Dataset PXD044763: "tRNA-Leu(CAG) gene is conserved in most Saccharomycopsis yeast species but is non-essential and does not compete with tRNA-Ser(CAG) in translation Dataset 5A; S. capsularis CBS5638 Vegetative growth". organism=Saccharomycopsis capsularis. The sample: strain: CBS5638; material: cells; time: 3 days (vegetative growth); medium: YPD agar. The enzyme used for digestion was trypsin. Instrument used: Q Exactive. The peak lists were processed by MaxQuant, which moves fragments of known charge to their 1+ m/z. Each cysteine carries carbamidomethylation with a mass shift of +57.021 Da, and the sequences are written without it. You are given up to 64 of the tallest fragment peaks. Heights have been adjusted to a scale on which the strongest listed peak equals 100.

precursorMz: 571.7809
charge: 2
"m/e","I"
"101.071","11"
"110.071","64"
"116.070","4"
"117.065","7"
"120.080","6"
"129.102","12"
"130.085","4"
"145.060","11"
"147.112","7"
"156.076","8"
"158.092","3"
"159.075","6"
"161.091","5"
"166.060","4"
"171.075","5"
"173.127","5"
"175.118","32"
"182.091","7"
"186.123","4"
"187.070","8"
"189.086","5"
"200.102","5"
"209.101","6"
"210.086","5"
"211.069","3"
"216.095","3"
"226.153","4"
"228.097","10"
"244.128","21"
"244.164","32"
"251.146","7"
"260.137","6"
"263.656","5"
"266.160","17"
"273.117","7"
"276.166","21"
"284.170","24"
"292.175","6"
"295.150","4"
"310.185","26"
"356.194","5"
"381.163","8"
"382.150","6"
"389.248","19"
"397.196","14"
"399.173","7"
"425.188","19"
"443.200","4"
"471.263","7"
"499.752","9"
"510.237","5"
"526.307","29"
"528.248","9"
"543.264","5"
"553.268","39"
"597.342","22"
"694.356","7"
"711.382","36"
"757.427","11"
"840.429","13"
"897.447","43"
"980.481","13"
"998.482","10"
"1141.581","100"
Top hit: GSTGENAHLTR (0.99)
Mods: none; Theoretical neutral mass: 1141.5476 Da; Precursor error: -0.3 ppm; Matched intensity: 47%; Bonds covered: 10 of 10; Neutral mass: 1141.547 Da; Order not shown by the fragments: none
Peaks accounted for: 175.118 (y1); 276.166 (y2); 389.248 (y3); 526.307 (y4); 597.342 (y5); 711.382 (y6); 356.194 (y6 2+); 840.429 (y7); 897.447 (y8); 998.482 (y9); 499.752 (y9 2+); 543.264 (y10 2+); 145.060 (b2); 158.092 (y1-NH3); 694.356 (y6-NH3); 980.481 (y9-H2O); 228.097 (b3-H2O); 425.188 (b9-H2O 2+); 117.065 (a2); 159.075 (int. TG); 161.091 (int. ST-CO); 171.075 (int. ST-H2O); 187.070 (int. GE); 189.086 (int. ST); 209.101 (int. AH); 110.071 (imm. H)